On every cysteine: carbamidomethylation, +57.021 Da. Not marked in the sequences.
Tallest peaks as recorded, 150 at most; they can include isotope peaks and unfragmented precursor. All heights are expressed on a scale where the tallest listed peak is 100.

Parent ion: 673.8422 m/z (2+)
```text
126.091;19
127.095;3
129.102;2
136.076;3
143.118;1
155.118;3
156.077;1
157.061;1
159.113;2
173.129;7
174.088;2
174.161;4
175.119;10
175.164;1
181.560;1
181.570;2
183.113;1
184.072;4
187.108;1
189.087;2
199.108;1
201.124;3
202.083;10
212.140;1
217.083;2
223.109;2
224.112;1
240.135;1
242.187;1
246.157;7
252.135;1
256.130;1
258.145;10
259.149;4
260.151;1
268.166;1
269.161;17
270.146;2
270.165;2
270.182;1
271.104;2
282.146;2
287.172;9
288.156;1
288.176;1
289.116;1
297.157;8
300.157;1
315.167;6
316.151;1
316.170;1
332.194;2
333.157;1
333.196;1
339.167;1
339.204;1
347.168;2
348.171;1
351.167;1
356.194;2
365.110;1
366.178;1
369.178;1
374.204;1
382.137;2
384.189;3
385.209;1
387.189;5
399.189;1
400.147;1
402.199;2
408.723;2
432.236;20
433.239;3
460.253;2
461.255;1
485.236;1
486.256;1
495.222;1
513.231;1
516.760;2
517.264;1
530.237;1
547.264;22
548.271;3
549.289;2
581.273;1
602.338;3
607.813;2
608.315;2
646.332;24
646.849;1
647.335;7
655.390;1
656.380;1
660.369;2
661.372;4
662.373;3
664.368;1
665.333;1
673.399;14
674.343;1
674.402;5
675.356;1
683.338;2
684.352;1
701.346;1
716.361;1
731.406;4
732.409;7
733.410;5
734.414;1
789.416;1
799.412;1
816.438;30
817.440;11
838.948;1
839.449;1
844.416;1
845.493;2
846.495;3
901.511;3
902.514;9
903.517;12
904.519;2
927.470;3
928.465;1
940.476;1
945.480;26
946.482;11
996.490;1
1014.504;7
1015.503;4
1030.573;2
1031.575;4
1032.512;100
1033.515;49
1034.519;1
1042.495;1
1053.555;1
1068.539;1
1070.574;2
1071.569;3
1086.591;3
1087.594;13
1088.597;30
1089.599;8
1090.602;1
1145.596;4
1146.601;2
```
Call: GGSISEK[Acetyl]VDWAR
Estimated confidence: high, 99%
Not ruled out: nothing close
Precursor error: +5.4 ppm | Intensity explained: 67% | Cleavages seen: 9 of 11 | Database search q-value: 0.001 | Protein match: Large ribosomal subunit protein uL3 (RPL3, P14126) | Species: Saccharomyces cerevisiae | Peptide ends: one end was not made by the enzyme
Labelled peaks: 1032.512 y8, 1033.515 y8 M+1, 816.438 y6, 945.480 y7, 646.332 y5, 547.264 y4, 432.236 y3, 126.091 K(ac)-NH3 immonium, 946.482 y7 M+1, 817.440 y6 M+1, 258.145 GSI internal, 175.119 y1, 202.083 b3, 287.172 a4, 297.157 b4-H2O, 647.335 y5 M+1, 1014.504 y8-H2O, 246.157 y2, 173.129 SI-CO internal, 315.167 b4, 387.189 SEK[Acetyl] internal, 184.072 b3-H2O, 1145.596 y9, 259.149 GSI internal M+1, 1015.503 y8-H2O M+1, 548.271 y4 M+1, 201.124 SI internal, 127.095 K(ac)-NH3 immonium M+1, 433.239 y3 M+1, 927.470 y7-H2O, 384.189 b5-H2O, 1146.601 y9 M+1, 516.760 y8 2+, 408.723 y6 2+, 282.146 EK[Acetyl]-H2O internal, 174.088 a3, 608.315 y10-H2O 2+ M+1, 607.813 y10-H2O 2+, 217.083 SE internal, 402.199 b5, 683.338 b7-H2O, 189.087 SE-CO internal, 270.146 SIS-H2O internal, 513.231 b6-H2O, 240.135 GSI-H2O internal, 316.170 b4 M+1, 928.465 y7-H2O M+1, 486.256 SEK[Acetyl]V internal, 1034.519 y8 M+2, 369.178 SEK[Acetyl]-H2O internal, 665.333 p-NH3 2+, 288.156 SIS internal, 270.182 K[Acetyl]V internal, 517.264 y8 2+ M+1, 260.151 GSI internal M+2, 374.204 a5, 385.209 K[Acetyl]VD internal, 242.187 K[Acetyl]V-CO internal, 183.113 SI-H2O internal, 530.237 y4-NH3, 143.118 K(ac) immonium, 288.176 a4 M+1, 799.412 y6-NH3, 701.346 b7, 300.157 EK[Acetyl] internal

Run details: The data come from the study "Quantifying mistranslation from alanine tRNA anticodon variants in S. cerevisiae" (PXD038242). Derived from Saccharomyces cerevisiae. The protein sample was treated with trypsin for digestion. MS instrument: Orbitrap Eclipse | fragmentation: HCD.